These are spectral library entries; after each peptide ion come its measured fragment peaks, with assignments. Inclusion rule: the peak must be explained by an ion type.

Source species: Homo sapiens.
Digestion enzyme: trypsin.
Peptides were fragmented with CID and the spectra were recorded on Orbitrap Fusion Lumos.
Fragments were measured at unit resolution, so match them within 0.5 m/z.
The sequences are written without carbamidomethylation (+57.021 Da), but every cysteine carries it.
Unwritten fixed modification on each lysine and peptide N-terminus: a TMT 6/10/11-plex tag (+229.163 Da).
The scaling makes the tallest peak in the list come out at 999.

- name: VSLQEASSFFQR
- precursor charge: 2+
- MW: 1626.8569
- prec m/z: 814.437
m/e,Relative intensity,Ion
301.3,422,a1
329.2,854,b1
398.2,178,b2-H2O
416.2,860,b2
417.3,259,b2 isotope
433.2,181,y3-NH3
501.3,222,a3
529.3,600,b3
530.3,269,b3 isotope
597.3,172,y4
657.4,697,b4
684.2,172,y5
771.3,383,y6
786.5,999,b5
842.4,758,y7
857.5,431,b6
944.5,245,b7
971.4,428,y8
1013.5,202,b8-H2O
1014.6,335,b8-NH3
1082.5,189,y9-NH3
1099.5,346,y9
1282.6,187,y11-NH3
1299.6,592,y11
1453.8,295,b11
Confidence in the match: confident

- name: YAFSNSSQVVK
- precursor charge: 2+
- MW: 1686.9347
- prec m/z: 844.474
m/e,Relative intensity,Ion
376.3,912,y1
393.3,659,b1
436.2,186,a2
464.2,630,b2
475.4,771,y2
574.4,368,y3
583.3,169,a3
611.3,472,b3
698.4,454,b4
702.4,299,y4
789.6,516,y5
790.6,264,y5 isotope
835.5,843,prec-H2O++
876.6,459,y6
899.5,277,b6
986.4,156,b7
990.6,532,y7
1077.7,999,y8
1114.6,459,b8
1115.5,136,b8 isotope
1213.6,757,b9
1214.5,166,b9 isotope
1224.7,731,y9
1225.8,149,y9 isotope
1295.7,767,y10
1296.8,181,y10 isotope
1312.7,864,b10
1313.7,145,b10 isotope
Confidence in the match: confident